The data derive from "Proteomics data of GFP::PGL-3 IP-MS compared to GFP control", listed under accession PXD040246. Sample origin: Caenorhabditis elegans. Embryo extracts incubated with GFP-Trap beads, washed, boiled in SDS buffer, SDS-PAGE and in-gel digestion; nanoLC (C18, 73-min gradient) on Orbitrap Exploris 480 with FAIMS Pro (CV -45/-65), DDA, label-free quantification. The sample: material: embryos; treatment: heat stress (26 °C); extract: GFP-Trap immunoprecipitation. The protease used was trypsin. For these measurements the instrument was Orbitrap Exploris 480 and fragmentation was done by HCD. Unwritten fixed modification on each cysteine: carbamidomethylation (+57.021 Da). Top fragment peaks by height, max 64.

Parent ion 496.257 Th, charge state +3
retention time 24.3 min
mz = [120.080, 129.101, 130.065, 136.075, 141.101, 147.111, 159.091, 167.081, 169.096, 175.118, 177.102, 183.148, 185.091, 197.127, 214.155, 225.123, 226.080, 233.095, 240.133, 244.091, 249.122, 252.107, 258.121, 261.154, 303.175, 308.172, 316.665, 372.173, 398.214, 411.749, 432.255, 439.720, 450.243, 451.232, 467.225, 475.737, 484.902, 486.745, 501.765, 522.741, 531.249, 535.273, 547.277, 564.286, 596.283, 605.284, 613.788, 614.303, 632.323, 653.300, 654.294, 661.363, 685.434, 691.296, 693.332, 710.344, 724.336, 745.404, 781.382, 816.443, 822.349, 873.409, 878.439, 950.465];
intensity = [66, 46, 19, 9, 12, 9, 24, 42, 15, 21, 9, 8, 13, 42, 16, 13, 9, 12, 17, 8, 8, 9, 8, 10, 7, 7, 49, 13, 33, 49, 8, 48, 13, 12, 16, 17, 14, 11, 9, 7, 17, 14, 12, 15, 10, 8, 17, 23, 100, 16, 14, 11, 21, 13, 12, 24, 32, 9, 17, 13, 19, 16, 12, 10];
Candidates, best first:
- QLENWAIPHHNK (99%)
Modifications: none
Chemical formula: C67H99N21O18
Theoretical neutral mass: 1485.7477 Da
Intensity explained: 37%
Neutral mass: 1485.749 Da
Order not fixed by the main ion series: Q1-N4
Annotated peaks: y5 632.323, y5²⁺ 316.665, y1-H2O 129.101, y3 398.214, b6-H2O 724.336, imm(W) 159.091, y10-H2O²⁺ 614.303, b4-H2O 467.225, a2 214.155, b5-H2O 653.300, y4 535.273, b2-NH3 225.123, y7 816.443, int. PHH 372.173, y2 261.154, y6 745.404, y8²⁺ 501.765, y1 147.111, b10-NH3²⁺ 605.284